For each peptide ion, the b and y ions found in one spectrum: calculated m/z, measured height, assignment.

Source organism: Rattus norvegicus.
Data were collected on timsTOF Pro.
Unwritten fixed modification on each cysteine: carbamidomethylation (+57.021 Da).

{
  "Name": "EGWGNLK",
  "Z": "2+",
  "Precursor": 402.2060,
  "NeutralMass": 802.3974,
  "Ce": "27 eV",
  "peak_mz": [260.197,374.240,431.261,617.341,674.362],
  "y": [0.27,0.46,1.00,0.95,0.28],
  "ann": ["y2","y3","y4","y5","y6"]
}

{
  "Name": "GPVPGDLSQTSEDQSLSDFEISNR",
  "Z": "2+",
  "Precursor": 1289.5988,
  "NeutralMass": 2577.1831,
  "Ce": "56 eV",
  "peak_mz": [289.162,489.278,523.251,618.321,636.335,723.367,765.389,952.473,1080.532,1168.548,1411.634],
  "y": [0.76,0.39,0.51,0.51,0.61,0.56,0.50,0.49,0.46,1.00,0.49],
  "ann": ["y2","y4","b6","y5","b7","b8","y6","b10","y9","b12","b14"]
}

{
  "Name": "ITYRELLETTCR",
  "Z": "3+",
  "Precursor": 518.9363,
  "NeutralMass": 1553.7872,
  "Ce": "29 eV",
  "peak_mz": [335.150,436.197,537.245,663.346,666.288,670.835,721.359,776.430,889.514],
  "y": [0.81,0.93,0.55,0.36,0.66,0.53,1.00,0.53,0.51],
  "ann": ["y2","y3","y4","b5","y5","y10^2","y11^2","b6","b7"]
}

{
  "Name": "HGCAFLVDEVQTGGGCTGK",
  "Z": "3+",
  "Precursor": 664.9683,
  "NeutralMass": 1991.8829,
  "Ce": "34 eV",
  "peak_mz": [305.182,393.192,426.155,433.195,465.213,522.234,573.224,579.256,636.277,686.308,737.325,785.376,865.383,900.403,964.452,1029.446,1128.514],
  "y": [0.45,0.91,0.45,0.42,0.50,0.50,0.59,0.55,1.00,0.77,0.47,0.41,0.36,0.35,0.36,0.55,0.50],
  "ann": ["y3","b7^2","b4","y9^2","y4","y5","b5","y6","y7","b6","y8","b7","y9","b8","y10","b9","b10"]
}

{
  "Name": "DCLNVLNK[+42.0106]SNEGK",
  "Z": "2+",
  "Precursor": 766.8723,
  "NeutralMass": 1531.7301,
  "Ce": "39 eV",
  "peak_mz": [276.065,333.177,389.149,503.192,534.252,602.260,704.357,715.344,818.400,829.387,931.484,999.493,1030.553,1086.525,1144.596],
  "y": [0.46,0.47,0.18,0.47,0.51,0.45,0.38,0.33,0.80,0.32,1.00,0.38,0.15,0.24,0.36],
  "ann": ["b2","y3","b3","b4","y5","b5","y6","b6","y7","b7","y8","b8","y9","b9","y10"]
}

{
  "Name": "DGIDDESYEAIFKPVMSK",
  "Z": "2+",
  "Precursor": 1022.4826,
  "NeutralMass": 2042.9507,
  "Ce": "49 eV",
  "peak_mz": [365.185,401.167,516.194,561.307,645.236,689.401,732.268,836.470,895.332,949.554,1020.591,1024.374,1095.411,1399.729,1528.772],
  "y": [0.37,0.35,0.38,0.69,0.77,0.46,0.45,0.55,0.55,0.47,0.25,0.42,0.66,1.00,0.37],
  "ann": ["y3","b4","b5","y5","b6","y6","b7","y7","b8","y8","y9","b9","b10","y12","y13"]
}

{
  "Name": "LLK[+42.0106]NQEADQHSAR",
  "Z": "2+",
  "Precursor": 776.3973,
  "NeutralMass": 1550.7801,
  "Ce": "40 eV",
  "peak_mz": [333.188,397.281,470.247,511.324,598.306,639.382,713.333,768.425,784.370,839.462,913.412,1041.471,1155.514,1306.639,1325.619],
  "y": [0.58,0.73,1.00,0.63,0.55,0.88,0.62,0.59,0.71,0.55,0.65,0.42,0.89,0.10,0.45],
  "ann": ["y3","b3","y4","b4","y5","b5","y6","b6","y7","b7","y8","y9","y10","b11","y11"]
}

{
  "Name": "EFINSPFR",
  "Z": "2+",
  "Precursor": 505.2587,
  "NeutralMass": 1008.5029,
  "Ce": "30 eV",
  "peak_mz": [390.202,419.240,506.272,591.277,620.315,733.399,880.468],
  "y": [0.28,0.27,0.70,0.16,1.00,0.48,0.38],
  "ann": ["b3","y3","y4","b5","y5","y6","y7"]
}

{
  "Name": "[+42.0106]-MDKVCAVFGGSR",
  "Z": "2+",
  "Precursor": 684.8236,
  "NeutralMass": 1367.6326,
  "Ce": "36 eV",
  "peak_mz": [319.172,417.180,516.249,523.262,622.331,676.279,693.368,747.316,853.398,952.467,993.453,1080.562,1194.528,1195.589],
  "y": [0.48,0.59,0.67,0.63,0.64,0.81,0.89,0.20,0.60,0.28,0.44,0.58,0.74,1.00],
  "ann": ["y3","b3","b4","y5","y6","b5","y7","b6","y8","y9","b8","y10","b11","y11"]
}

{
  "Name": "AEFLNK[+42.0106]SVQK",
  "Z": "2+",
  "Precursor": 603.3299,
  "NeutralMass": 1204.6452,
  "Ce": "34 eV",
  "peak_mz": [275.171,348.155,374.240,461.239,461.272,575.282,631.377,745.388,745.420,858.504,931.488,1005.573],
  "y": [0.42,0.35,0.67,0.31,0.66,0.59,0.79,0.18,1.00,0.48,0.16,0.44],
  "ann": ["y2","b3","y3","b4","y4","b5","y5","b6","y6","y7","b8","y8"]
}

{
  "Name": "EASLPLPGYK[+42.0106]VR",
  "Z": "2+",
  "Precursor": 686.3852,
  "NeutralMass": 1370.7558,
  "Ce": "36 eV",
  "peak_mz": [201.087,288.119,401.203,444.293,498.256,607.356,611.340,664.378,761.430,874.515,971.567,1084.651,1171.683],
  "y": [0.48,0.31,0.28,0.27,0.30,0.22,0.07,0.34,1.00,0.15,0.67,0.14,0.17],
  "ann": ["b2","b3","b4","y3","b5","y4","b6","y5","y6","y7","y8","y9","y10"]
}

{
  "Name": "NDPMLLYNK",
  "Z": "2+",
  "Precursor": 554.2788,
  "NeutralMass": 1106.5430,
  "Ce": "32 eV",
  "peak_mz": [230.077,261.156,327.130,424.219,458.170,537.303,571.254,650.387,684.339,781.428,847.402,878.480,961.445,993.507],
  "y": [0.14,0.11,0.07,0.45,0.11,0.48,0.06,0.92,0.12,0.78,0.08,1.00,0.03,0.17],
  "ann": ["b2","y2","b3","y3","b4","y4","b5","y5","b6","y6","b7","y7","b8","y8"]
}

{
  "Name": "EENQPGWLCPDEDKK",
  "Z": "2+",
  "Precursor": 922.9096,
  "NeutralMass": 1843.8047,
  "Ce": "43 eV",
  "peak_mz": [390.235,501.194,519.277,598.247,634.304,731.357,891.388,1004.472,1247.573,1344.625],
  "y": [0.41,1.00,0.39,0.13,0.41,0.65,0.31,0.55,0.37,0.27],
  "ann": ["y3","b4","y4","b5","y5","y6","y7","y8","y10","y11"]
}

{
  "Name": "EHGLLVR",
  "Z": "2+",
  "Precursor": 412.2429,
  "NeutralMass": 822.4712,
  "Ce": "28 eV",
  "peak_mz": [267.109,274.187,324.130,387.271,437.214,500.355,550.298,557.377],
  "y": [0.20,0.08,0.13,0.33,0.33,0.15,0.06,1.00],
  "ann": ["b2","y2","b3","y3","b4","y4","b5","y5"]
}